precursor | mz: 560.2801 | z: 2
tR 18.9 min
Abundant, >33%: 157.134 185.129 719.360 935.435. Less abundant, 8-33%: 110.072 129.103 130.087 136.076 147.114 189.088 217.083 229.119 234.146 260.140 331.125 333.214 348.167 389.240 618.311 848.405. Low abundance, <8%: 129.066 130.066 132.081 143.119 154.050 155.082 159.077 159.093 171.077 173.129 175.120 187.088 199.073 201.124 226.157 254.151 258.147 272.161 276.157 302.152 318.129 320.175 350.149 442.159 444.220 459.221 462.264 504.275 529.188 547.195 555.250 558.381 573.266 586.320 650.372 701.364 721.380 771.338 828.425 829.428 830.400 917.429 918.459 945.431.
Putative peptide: ALSETGGDLEK
Probability correct: 0.99
PTMs: none; Calculated mass: 1118.5455 Da; Precursor error: +0.1 ppm; Matched intensity: 70%; Bonds covered: 8 of 10; Precursor neutral mass: 1118.546 Da; Order not shown by the fragments: A1-L2
Annotated peaks:
y1-H2O: 129.10
y1-NH3: 130.09
y1: 147.11
a2: 157.13
internal TG: 159.08
internal LS-CO: 173.13
b2: 185.13
internal SE-CO: 189.09
internal SE-H2O: 199.07
internal LS: 201.12
internal SE: 217.08
internal DL: 229.12
b3-H2O: 254.15
y2-H2O: 258.15
b3: 272.16
y2: 276.16
internal SET: 318.13
internal TGGD: 331.13
y3: 389.24
y9-H2O^2: 459.22
y4: 504.28
y6: 618.31
y7: 719.36
y8-H2O: 830.40
y8: 848.41
y9-H2O: 917.43
y9: 935.44

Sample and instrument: Protease: trypsin. Peptides were fragmented with HCD.